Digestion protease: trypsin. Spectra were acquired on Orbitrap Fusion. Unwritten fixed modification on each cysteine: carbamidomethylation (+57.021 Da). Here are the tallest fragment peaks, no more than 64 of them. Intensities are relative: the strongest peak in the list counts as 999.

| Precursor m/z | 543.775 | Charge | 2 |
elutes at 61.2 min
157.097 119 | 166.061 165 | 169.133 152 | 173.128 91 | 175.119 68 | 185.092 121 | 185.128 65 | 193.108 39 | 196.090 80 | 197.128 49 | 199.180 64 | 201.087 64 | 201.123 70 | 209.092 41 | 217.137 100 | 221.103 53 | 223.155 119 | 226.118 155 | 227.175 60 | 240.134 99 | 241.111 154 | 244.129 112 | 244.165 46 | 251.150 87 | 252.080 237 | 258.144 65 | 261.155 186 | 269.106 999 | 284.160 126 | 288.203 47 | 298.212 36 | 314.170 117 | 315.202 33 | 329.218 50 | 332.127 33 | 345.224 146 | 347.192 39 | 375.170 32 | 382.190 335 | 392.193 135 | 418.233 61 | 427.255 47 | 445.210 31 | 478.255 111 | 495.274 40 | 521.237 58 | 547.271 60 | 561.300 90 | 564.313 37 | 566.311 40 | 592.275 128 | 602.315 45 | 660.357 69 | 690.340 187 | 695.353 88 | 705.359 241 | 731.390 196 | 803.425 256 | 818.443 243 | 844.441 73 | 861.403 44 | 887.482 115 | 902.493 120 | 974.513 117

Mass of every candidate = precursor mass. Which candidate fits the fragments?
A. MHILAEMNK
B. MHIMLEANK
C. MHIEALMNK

MHILAEMNK, choice A. Matching b and y ions: 12 for A, 6 for B and 8 for C.

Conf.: 0.99
Explained peaks: 241.111 (a(2)) | 244.129 (y(2)-NH3) | 261.155 (y(2)) | 269.106 (b(2)) | 298.212 (int ILA) | 314.170 (int LAE) | 332.127 (int AEM) | 375.170 (y(3)-NH3) | 382.190 (b(3)) | 392.193 (y(3)) | 427.255 (int ILAE) | 445.210 (int LAEM) | 478.255 (y(8) 2+) | 495.274 (b(4)) | 521.237 (y(4)) | 566.311 (b(5)) | 592.275 (y(5)) | 695.353 (b(6)) | 705.359 (y(6)) | 818.443 (y(7))
Likely interfering peptide: SPVIETDGIR [z=2] - 175.119 (y(1)) | 185.092 (b(2)) | 284.160 (b(3)) | 288.203 (y(2)) | 345.224 (y(3)) | 561.300 (y(5)) | 690.340 (y(6)) | 803.425 (y(7)) | 902.493 (y(8))